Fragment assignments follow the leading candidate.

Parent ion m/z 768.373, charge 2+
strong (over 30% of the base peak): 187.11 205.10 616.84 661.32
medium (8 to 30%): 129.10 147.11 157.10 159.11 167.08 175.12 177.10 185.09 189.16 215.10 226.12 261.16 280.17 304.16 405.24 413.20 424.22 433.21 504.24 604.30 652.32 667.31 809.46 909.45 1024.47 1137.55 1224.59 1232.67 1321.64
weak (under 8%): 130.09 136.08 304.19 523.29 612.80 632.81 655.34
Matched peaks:
ion	m/z
y1 +R	175.12
y2 +E	304.16
y3 +E	433.21
y4 +A	504.24
y5 +Y	667.31
y6 +K[GG]	909.45
y7 +D	1024.47
y8 +L	1137.55
y9 +S	1224.59
y9^2	612.80
y10 +P	1321.64
y10^2	661.32
b2 +DV	215.10
y10-H2O^2	652.32
a2	187.11
int(PS-CO)	157.10
int(PS-H2O)	167.08
int(PS)	185.09
int(PSLD)	413.20
int(PSLDK[GG])	655.34
Imm-Y	136.08
Rank 1: DVPSLDK[GG]YAEER
Confidence: 99%
Runners-up: nothing close
PTMs: a diglycine remnant of ubiquitin on K7 | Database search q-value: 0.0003 | From protein: General transcription factor IIH subunit 4 (GTF2H4, Q92759) | Location: 144-155 | Organism: Homo sapiens | Order not fixed by the main ion series: D1-V2

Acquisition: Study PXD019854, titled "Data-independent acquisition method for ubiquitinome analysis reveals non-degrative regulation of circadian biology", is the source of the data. Organism(s): Homo sapiens. The proteins had been digested by trypsin. The peptide ions were fragmented by HCD; the mass spectrometer was Q Exactive.